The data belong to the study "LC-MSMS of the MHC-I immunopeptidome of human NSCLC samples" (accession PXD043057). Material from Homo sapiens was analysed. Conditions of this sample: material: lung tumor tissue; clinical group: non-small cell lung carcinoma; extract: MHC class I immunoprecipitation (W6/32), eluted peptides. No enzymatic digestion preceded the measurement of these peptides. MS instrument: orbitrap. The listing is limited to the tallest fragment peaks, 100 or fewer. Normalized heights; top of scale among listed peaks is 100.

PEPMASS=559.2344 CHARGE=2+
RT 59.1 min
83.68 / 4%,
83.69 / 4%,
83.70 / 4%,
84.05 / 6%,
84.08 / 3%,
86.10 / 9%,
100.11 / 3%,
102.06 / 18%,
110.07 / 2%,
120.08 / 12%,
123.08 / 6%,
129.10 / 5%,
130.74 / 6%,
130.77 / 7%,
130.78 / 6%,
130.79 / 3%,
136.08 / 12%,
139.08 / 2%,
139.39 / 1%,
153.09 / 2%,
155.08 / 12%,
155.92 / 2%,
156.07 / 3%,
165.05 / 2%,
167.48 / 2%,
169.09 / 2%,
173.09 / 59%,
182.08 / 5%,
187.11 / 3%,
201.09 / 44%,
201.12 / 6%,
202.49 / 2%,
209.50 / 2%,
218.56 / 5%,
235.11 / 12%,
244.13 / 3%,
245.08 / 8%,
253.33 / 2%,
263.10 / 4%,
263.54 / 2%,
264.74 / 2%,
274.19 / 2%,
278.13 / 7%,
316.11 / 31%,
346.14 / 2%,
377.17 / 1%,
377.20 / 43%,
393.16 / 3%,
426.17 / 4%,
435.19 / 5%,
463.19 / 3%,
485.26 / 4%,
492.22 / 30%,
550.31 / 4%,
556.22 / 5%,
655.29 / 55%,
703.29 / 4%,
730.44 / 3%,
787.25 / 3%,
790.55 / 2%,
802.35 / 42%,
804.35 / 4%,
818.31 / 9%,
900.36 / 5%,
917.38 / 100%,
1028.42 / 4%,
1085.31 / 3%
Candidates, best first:
- AEDFYDCRV (99%)
Modifications: none
Theoretical neutral mass: 1116.4546 Da
Mass error: -0.3 ppm
Cleavages seen: 6 of 8
Protein match: HLA class II histocompatibility antigen, DP alpha 1 chain (HLA-DPA1, P20036)
Protein's organism: Homo sapiens
Observed mass: 1116.454 Da
Peak labels: 84.05 Imm-E-18; 102.06 Imm-E; 120.08 Imm-F; 136.08 Imm-Y; 173.09 a2; 201.09 b2; 235.11 internal DF-28; 245.08 internal ED; 263.10 internal DF; 274.19 y2; 316.11 b3; 377.20 y3; 426.17 internal DFY; 435.19 a4; 463.19 b4; 492.22 y4; 655.29 y5; 802.35 y6; 900.36 y7-17; 917.38 y7; 1028.42 y8-18